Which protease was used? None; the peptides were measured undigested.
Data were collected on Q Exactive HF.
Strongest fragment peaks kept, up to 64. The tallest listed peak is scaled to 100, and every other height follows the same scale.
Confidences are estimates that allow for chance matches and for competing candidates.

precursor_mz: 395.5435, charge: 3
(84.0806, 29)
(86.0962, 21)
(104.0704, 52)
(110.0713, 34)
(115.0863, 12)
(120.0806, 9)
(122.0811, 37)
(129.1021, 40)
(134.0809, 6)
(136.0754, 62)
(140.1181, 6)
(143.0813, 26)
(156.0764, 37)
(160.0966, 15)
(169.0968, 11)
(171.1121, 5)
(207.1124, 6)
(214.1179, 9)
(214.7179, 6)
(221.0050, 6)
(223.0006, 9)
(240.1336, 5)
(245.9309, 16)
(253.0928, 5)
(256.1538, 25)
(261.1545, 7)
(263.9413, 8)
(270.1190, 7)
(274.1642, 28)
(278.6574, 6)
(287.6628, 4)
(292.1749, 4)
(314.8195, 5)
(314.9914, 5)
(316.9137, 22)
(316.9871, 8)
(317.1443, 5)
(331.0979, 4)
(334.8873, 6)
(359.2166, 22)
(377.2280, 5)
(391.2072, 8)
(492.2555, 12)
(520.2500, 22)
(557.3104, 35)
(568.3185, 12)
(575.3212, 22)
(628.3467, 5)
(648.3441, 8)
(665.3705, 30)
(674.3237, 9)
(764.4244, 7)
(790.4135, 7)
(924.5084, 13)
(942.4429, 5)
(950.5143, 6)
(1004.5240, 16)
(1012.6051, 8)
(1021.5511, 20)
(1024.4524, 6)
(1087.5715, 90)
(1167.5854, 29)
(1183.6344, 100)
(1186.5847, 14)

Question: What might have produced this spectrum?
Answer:
- YAREPGKINH, probability 0.99

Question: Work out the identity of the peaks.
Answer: 156.0764 y1, 270.1190 y2, 256.1538 y4++, 568.3185 y5, 665.3705 y6, 950.5143 y8, 1021.5511 y9, 391.2072 b3, 520.2500 b4, 674.3237 b6, 253.0928 y2-NH3, 648.3441 y6-NH3, 1004.5240 y9-NH3, 207.1124 a2, 492.2555 a4, 84.0806 imm. K-NH3, 86.0962 imm. L/I, 110.0713 imm. H, 136.0754 imm. Y

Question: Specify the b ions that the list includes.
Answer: b3, b4 and b6.

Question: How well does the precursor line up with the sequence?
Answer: The calculated m/z comes out at 395.5439, for an error of -1.0 ppm.

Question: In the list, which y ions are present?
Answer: y1, y2, y4, y5, y6, y8 and y9.